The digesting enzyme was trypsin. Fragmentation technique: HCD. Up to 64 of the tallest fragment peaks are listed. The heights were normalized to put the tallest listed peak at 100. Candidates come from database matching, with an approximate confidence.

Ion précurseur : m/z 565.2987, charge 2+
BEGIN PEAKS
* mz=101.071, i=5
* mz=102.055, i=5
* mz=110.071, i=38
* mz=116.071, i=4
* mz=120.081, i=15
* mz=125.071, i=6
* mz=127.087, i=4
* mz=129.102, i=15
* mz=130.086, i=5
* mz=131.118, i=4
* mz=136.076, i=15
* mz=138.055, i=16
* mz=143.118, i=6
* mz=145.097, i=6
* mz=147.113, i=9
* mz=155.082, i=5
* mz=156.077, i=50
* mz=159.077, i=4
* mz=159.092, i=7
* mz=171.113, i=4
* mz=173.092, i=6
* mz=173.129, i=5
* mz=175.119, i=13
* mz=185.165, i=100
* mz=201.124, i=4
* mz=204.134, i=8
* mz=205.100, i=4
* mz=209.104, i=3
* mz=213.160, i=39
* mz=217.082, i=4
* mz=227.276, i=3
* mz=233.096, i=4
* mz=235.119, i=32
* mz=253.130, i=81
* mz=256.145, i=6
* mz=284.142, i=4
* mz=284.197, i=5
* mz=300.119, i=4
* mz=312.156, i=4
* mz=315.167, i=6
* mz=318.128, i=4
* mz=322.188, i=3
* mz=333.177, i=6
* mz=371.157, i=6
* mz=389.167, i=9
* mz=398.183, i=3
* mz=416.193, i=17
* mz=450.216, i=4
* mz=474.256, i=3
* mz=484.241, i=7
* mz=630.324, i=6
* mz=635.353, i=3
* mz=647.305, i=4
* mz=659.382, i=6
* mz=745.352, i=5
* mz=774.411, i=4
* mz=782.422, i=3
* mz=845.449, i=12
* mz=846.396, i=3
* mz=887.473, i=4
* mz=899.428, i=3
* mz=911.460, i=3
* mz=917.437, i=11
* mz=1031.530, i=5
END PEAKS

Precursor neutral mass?
The neutral mass is 1128.583 Da, from (m/z − 1.00728) × 2.

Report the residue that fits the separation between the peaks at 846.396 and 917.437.
Taking the difference yields 71.041, in agreement with alanine (A), residue mass 71.037.

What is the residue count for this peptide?
Peptide length = 10 residues.

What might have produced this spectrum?
LVATDTIYPH (confident, 99%)

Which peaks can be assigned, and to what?
imm(H) (110.071) | imm(Y) (136.076) | int VA-CO (143.118) | int AT-CO (145.097) | int AT-H2O (155.082) | y(1) (156.077) | int VA (171.113) | int AT (173.092) | a(2) (185.165) | b(2) (213.160) | int TD (217.082) | y(2)-H2O (235.119) | y(2) (253.130) | b(3) (284.197) | int TDT-H2O (300.119) | int TDT (318.128) | int ATDT (389.167) | y(3)-H2O (398.183) | y(3) (416.193) | y(8)-H2O++ (450.216) | y(5) (630.324) | y(6) (745.352) | y(7) (846.396) | y(8)-H2O (899.428) | y(8) (917.437)

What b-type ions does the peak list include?
b2 and b3.

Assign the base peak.
Ion: a(2). m/z: 185.165. Corresponds to the first 2 residues (LV), charge 1+, minus CO.

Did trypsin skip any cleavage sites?
Missed sites: 0.